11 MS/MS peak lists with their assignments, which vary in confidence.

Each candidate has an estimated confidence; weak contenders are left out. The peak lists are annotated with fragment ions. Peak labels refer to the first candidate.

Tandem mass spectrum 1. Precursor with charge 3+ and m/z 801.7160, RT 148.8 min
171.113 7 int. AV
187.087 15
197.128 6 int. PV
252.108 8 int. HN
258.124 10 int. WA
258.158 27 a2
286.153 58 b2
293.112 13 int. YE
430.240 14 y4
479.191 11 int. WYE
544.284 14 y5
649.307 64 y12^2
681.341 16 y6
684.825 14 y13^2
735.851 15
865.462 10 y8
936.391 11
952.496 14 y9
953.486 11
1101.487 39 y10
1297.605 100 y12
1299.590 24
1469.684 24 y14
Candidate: VWYEWAVTAPVC(+45.99)SAIHNPTGR
Estimated probability: 99%
Mods: methylthio (MMTS) blocking on C12

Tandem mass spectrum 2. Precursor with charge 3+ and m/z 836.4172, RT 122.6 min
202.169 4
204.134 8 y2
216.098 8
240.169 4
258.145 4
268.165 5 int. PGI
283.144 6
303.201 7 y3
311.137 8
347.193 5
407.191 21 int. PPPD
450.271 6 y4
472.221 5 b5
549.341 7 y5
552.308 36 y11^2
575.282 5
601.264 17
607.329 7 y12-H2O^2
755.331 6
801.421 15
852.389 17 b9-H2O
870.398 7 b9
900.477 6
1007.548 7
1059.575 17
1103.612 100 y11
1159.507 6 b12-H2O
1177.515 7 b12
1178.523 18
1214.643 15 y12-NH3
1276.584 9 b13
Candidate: YGGPPPDSVYSGVQPGIGTEVFVGK
Estimated probability: 90%
Mods: none

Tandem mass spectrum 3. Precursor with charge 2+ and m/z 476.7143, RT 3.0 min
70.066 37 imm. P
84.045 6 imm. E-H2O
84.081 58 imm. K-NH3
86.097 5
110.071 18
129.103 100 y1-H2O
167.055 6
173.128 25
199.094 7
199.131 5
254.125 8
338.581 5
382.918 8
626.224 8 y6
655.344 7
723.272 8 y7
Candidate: KTPC(+45.99)GEGSK
Estimated probability: 90%
Mods: methylthio (MMTS) blocking on C4

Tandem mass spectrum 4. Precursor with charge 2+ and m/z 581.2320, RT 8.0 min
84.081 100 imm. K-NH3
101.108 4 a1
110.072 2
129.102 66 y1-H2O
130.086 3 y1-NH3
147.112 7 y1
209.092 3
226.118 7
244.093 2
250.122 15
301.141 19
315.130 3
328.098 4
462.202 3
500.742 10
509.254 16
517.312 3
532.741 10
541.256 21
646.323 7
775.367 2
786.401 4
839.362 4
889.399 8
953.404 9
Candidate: KPFAC(+45.99)SEC(+45.99)GK
Estimated probability: 60%

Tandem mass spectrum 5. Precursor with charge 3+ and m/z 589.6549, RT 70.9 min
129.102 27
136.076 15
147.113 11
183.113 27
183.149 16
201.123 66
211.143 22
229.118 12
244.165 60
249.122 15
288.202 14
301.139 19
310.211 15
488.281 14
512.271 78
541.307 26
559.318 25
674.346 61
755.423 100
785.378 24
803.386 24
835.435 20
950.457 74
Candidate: not identified

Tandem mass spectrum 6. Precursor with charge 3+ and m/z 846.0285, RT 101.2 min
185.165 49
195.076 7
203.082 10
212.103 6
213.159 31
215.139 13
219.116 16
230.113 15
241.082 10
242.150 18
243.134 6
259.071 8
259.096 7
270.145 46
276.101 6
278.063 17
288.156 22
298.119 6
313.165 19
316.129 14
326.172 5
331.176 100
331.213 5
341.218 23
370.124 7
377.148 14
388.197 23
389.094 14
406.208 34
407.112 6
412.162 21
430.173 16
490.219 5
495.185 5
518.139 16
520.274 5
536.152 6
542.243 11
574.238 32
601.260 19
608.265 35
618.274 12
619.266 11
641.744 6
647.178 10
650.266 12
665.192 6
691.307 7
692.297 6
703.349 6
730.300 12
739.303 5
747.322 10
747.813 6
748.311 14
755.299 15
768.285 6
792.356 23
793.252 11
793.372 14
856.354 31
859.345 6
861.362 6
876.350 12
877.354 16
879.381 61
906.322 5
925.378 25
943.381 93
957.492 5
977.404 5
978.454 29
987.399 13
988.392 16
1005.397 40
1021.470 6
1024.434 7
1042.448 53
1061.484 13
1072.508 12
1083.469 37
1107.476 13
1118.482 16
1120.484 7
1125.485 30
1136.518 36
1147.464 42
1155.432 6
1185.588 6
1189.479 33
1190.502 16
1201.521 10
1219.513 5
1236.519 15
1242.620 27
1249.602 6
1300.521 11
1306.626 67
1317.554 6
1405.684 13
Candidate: unknown

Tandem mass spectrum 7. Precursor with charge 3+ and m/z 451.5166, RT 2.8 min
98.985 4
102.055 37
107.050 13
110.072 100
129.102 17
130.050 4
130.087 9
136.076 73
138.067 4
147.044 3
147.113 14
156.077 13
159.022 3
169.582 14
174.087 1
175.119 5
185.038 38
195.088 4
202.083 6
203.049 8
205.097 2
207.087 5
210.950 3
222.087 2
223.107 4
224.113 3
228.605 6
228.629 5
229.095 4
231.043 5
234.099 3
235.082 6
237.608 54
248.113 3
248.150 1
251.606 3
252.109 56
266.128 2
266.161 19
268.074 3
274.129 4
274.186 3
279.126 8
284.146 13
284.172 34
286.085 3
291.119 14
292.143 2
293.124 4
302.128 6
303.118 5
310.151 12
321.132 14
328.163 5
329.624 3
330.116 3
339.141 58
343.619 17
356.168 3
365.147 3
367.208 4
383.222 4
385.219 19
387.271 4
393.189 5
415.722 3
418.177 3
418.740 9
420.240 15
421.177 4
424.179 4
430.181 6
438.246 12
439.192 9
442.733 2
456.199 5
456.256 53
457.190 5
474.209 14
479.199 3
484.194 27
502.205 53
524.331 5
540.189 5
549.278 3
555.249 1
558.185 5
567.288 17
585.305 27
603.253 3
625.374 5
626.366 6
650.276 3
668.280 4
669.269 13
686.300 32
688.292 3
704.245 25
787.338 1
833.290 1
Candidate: none found

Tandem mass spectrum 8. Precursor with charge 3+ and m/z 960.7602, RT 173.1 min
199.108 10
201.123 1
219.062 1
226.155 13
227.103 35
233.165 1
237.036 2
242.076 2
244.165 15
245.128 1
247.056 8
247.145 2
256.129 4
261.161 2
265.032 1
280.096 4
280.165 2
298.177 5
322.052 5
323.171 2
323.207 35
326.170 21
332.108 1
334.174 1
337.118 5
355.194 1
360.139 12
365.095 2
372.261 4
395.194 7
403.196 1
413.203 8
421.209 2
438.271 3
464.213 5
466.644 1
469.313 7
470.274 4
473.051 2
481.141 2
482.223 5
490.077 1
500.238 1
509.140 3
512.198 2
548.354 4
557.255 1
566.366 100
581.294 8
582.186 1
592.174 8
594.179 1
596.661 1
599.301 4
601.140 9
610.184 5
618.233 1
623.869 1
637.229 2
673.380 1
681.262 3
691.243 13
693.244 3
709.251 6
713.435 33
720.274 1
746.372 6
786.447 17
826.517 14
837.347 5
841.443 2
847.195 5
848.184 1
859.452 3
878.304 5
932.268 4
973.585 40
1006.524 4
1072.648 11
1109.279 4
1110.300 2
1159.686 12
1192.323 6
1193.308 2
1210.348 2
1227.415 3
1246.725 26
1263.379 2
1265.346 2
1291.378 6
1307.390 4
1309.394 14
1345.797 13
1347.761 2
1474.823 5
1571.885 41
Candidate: no peptide assigned

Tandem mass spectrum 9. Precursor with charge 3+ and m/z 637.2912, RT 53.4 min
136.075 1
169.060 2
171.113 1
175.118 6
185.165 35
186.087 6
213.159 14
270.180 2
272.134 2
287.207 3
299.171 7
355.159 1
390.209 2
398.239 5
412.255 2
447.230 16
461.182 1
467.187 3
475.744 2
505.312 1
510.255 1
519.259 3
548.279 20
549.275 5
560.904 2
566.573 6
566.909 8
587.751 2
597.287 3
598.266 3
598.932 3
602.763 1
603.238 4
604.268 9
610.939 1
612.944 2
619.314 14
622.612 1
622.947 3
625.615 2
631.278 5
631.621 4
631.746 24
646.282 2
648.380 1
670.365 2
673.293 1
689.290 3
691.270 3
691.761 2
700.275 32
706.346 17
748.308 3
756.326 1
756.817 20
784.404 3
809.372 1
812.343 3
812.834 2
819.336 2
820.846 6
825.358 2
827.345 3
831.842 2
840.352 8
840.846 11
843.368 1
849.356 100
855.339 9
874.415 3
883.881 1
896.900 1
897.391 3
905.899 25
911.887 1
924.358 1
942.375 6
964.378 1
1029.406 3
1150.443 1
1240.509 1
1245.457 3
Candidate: unassigned

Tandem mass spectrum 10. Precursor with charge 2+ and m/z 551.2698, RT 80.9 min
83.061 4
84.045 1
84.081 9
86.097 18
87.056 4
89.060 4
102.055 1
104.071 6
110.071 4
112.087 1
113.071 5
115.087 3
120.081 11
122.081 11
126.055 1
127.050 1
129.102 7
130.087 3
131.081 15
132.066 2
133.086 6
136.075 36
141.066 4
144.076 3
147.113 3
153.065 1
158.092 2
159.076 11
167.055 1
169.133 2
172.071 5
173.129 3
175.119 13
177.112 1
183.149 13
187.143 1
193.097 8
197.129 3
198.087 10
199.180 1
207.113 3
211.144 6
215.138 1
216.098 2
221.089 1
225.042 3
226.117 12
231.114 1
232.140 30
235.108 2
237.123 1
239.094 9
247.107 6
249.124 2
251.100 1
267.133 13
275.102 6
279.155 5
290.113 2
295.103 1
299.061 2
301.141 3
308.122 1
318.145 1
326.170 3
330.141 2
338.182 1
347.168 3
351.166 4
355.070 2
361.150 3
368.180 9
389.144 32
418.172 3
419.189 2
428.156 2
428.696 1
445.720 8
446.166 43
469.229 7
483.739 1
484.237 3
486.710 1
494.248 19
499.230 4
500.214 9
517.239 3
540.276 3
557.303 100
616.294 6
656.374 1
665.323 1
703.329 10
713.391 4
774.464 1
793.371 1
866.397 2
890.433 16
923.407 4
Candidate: not identified

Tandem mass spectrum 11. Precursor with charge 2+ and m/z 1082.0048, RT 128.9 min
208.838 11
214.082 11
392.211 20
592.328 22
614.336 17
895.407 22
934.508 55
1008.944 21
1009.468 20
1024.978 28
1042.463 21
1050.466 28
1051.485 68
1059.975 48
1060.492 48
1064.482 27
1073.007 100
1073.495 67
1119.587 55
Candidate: no reliable match

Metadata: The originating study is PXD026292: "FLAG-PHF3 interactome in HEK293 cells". The specimen is from Homo sapiens. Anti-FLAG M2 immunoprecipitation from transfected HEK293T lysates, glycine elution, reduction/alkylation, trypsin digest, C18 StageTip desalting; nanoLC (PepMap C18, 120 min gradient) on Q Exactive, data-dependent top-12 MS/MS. The sample: strain: HEK293T; material: cells (anti-FLAG immunoprecipitate); time: 48 h after transfection; extract: glycine eluate, trypsin digest. Digestion was done with trypsin. Acquisition details: instrument Q Exactive, fragmentation HCD.